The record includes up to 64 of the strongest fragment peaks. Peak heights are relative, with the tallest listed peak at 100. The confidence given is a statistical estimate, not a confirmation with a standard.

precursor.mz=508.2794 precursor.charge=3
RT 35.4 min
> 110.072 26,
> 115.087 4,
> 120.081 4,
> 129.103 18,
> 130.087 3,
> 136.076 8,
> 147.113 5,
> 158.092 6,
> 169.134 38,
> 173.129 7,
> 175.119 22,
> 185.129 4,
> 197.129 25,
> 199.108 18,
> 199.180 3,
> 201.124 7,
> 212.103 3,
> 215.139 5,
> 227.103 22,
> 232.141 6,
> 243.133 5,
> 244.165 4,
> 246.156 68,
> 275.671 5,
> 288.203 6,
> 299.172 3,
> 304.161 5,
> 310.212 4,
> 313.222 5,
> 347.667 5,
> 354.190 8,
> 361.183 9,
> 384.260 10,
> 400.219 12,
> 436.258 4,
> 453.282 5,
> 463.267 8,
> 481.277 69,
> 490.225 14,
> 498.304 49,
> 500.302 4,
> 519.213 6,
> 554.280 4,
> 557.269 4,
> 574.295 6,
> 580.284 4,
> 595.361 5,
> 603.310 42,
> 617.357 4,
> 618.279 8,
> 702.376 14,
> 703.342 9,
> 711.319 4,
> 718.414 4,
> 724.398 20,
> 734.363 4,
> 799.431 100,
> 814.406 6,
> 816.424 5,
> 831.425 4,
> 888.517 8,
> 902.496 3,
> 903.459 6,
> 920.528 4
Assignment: KALANPEPVIEDAR (confidence 99%)
Modifications: none | Theoretical neutral mass: 1521.8151 Da | Precursor error: +0.8 ppm | Share of listed intensity explained: 73% | Bonds covered: 11 of 13 | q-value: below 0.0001 | Organism: Myxococcus xanthus | Measured neutral mass: 1521.816 Da | Residues whose order the peaks leave open: K1-L3
Annotated peaks:
ion	m/z
y1-NH3	158.09
internal PV-CO	169.13
y1	175.12
internal AL	185.13
internal PV	197.13
internal PE-CO	199.11
internal NP	212.10
internal IE-CO	215.14
internal PE	227.10
internal IE	243.13
y2	246.16
internal LAN	299.17
internal PVI	310.21
b3	313.22
b7-NH3++	354.19
y3	361.18
b4	384.26
y7++	400.22
b5-NH3	481.28
y4	490.23
b5	498.30
internal PVIED	554.28
b6	595.36
y5	603.31
y6	702.38
b7	724.40
y7	799.43
b9	920.53
Looks chimeric with: GHGISQMPVVGDDGR [z=3] - y2 232.14, y5 519.21, b6 580.28, y6 618.28, b7 711.32, y8 814.41

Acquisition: The sample analysed here came from Myxococcus xanthus DK 1622. Digestion protease: trypsin. What were the spectra measured on? Q Exactive.